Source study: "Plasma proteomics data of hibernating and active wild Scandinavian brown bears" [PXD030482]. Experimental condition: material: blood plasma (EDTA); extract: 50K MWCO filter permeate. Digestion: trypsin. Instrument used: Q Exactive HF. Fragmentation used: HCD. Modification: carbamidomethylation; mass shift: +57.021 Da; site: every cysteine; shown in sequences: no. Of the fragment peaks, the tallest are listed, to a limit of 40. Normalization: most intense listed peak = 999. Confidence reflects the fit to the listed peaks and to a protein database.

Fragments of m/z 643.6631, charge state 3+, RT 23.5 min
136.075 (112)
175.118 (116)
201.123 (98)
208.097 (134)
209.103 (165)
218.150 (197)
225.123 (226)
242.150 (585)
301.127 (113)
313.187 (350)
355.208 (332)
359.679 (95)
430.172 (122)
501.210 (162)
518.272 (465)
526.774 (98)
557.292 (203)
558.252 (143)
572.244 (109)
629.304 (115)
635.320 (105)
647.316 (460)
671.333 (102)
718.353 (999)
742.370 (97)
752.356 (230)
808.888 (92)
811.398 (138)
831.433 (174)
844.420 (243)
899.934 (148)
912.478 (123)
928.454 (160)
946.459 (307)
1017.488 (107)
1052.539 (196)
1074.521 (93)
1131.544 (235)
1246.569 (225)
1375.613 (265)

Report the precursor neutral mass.
Taking the proton mass 1.00728 off the m/z and then multiplying by 3 gives 1927.967 Da.

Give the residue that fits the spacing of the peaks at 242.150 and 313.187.
Difference 71.037, in line with alanine (A) (residue mass 71.037).

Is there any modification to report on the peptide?
Yes, the peptide bears formylation on S11.

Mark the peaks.
y_2: 218.15
y_3: 355.21
y_4: 518.27
y_5: 647.32
y_6: 718.35
y_6²⁺: 359.68
y_7: 831.43
y_8: 946.46
y_10: 1074.52
y_11: 1131.54
y_12: 1246.57
y_13: 1375.61
y_14²⁺: 752.36
y_16²⁺: 844.42
b_2: 242.15
b_3: 313.19
b_9: 912.48
y_2-NH3: 201.12
y_5-H2O: 629.30
y_8-H2O: 928.45
y_17-NH3²⁺: 899.93
b_2-NH3: 225.12
internal HA: 209.10
internal YH: 301.13
internal EYH: 430.17
internal AEYH: 501.21
imm(Y): 136.08

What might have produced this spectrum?
LQALKEDGGAS(fo)LAEYHAK (90%)

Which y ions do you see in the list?
y2, y3, y4, y5, y6, y7, y8, y10, y11, y12, y13, y14 and y16.